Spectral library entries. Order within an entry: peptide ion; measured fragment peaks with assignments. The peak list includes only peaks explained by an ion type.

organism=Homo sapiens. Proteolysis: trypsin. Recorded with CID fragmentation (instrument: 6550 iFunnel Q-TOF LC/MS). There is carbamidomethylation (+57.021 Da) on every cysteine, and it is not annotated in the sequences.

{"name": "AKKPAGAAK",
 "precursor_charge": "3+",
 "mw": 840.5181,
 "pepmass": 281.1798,
 "mz_values": [70.066,84.080,129.102,130.085,147.115,218.151,257.651,289.189,312.692,321.697,346.211,348.210,385.749,514.300],
 "intensity_values": [40,91,100,17,23,9,13,11,29,50,32,20,9,36],
 "ion": ["Imm-P","Imm-K-NH3","y1-H2O","y1-NH3","y1","y2","y6^2","y3","b7^2","y7^2","y4","b8^2","y8^2","y6"]}
Est. probability: 0.99

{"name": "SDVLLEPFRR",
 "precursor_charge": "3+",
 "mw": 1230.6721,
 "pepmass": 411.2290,
 "mz_values": [60.044,70.065,72.080,86.096,120.080,175.073,175.116,185.165,203.066,213.160,227.173,288.173,302.138,343.689,409.235,415.213,465.779,515.314,572.829,575.336],
 "intensity_values": [43,16,100,66,14,33,13,10,63,10,10,19,13,8,59,9,72,86,12,9],
 "ion": ["a1","Imm-P","Imm-V","Imm-L/I","Imm-F","a2","y1","VL-CO internal","b2","VL internal","LL internal","y4^2","b3","y5-H2O^2","y6^2","b4","y7^2","y8^2","y9^2","y4"]}
Est. probability: 0.99

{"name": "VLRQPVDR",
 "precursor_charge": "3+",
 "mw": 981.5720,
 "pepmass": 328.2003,
 "mz_values": [70.065,72.081,86.097,101.069,175.119,185.165,290.147,369.259,385.718,389.211,433.747,442.256,442.759,486.260],
 "intensity_values": [12,100,21,5,17,10,17,8,45,5,16,14,15,12],
 "ion": ["Imm-P","Imm-V","Imm-L/I","Imm-Q","y1","a2","y2","b3","y6^2","y3","y7-NH3^2","y7^2","y7^2 M+1","y4"]}
Est. probability: 0.90

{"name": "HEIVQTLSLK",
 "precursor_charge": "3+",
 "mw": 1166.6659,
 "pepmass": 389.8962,
 "mz_values": [72.081,74.059,84.045,86.096,101.071,110.070,147.112,239.114,260.196,267.105,304.162,329.216,347.231,362.181,380.191,383.891,460.313,479.260,561.356,671.409,672.387,689.414],
 "intensity_values": [100,14,26,89,23,11,20,6,13,21,10,5,30,18,56,68,16,29,52,6,7,9],
 "ion": ["Imm-V","y1^2","Imm-E-H2O","Imm-L/I","Imm-Q","Imm-H","y1","a2","y2","b2","b5^2","y3-H2O","y3","b3-H2O","b3","parent-H2O^3","y4","b4","y5","y6-H2O","y6-NH3","y6"]}
Est. probability: 0.99